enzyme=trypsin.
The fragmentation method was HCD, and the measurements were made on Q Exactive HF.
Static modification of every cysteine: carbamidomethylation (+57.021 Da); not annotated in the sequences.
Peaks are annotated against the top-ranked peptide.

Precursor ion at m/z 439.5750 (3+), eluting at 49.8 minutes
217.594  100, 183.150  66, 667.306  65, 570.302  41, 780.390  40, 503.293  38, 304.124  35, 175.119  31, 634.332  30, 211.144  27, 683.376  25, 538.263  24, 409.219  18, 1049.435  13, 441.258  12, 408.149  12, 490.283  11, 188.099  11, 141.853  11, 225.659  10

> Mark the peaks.
175.119 y1; 503.293 y4; 634.332 y5; 441.258 b4; 570.302 b5; 683.376 b6

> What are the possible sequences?
- GRLNELMSQIR (0.99)

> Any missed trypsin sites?
1 left uncut: after R2.